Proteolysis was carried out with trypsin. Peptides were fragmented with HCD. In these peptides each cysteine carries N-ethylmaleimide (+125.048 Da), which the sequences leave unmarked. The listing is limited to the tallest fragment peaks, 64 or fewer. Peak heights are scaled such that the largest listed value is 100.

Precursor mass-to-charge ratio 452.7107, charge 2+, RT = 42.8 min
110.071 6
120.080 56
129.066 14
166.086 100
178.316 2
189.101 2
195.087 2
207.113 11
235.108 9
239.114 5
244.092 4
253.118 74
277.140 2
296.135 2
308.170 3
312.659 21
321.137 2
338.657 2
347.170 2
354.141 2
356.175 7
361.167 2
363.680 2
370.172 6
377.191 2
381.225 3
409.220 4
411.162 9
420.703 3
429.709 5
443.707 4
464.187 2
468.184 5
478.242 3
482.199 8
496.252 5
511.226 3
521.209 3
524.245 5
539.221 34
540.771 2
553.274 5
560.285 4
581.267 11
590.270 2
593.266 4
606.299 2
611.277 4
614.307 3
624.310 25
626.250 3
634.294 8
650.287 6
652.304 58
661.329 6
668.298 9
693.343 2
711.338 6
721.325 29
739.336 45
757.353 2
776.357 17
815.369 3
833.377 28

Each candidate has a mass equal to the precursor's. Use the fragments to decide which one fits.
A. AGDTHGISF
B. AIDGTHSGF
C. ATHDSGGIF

The answer is A.

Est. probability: 99%
Fragment annotation: 166.086 (y1 +F), 253.118 (y2 +S), 560.285 (y5 +HGI), 661.329 (y6 +T), 776.357 (y7 +D), 833.377 (y8 +G), 129.066 (b2 +AG), 244.092 (b3 +D), 482.199 (b5 +TH), 539.221 (b6 +G), 652.304 (b7 +I), 739.336 (b8 +S), 370.172 (b8²⁺), 235.108 (y2-H2O), 815.369 (y8-H2O), 464.187 (b5-H2O), 521.209 (b6-H2O), 634.294 (b7-H2O), 721.325 (b8-H2O), 361.167 (b8-H2O²⁺), 511.226 (a6), 624.310 (a7), 711.338 (a8), 443.707 (prec-H2O²⁺), 195.087 (internal HG), 239.114 (internal TH), 296.135 (internal THG), 308.170 (internal HGI), 354.141 (internal DTH), 409.220 (internal THGI), 411.162 (internal GDTH), 110.071 (H immonium), 120.080 (F immonium)